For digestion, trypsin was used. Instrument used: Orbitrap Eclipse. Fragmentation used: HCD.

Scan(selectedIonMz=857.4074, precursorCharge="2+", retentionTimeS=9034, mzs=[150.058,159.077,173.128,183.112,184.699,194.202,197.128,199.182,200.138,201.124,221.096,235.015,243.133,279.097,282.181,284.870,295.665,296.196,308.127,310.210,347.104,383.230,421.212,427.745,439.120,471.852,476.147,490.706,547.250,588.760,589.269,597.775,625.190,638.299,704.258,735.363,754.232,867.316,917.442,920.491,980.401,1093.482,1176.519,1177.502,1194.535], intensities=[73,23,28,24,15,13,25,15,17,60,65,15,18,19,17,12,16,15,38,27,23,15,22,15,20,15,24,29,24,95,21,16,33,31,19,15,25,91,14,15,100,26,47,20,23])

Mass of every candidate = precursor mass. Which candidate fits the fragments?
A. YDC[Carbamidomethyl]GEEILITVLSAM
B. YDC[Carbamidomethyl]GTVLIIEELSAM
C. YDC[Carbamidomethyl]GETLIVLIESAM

Candidate A, YDC[Carbamidomethyl]GEEILITVLSAM. b and y ions matched: 11 for A, 6 for B and 6 for C.

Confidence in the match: 0.99
Fragment annotation: y1 (150.058), y2 (221.096), y3 (308.127), y4 (421.212), b2 (279.097), b5 (625.190), b6 (754.232), b7 (867.316), b8 (980.401), b9 (1093.482), b10 (1194.535), b10-H2O (1176.519), int. SA (159.077), int. TV-CO (173.128), int. TV-H2O (183.112), int. TV (201.124), int. EI (243.133), int. C[Carbamidomethyl]GE (347.104), int. C[Carbamidomethyl]GEE (476.147)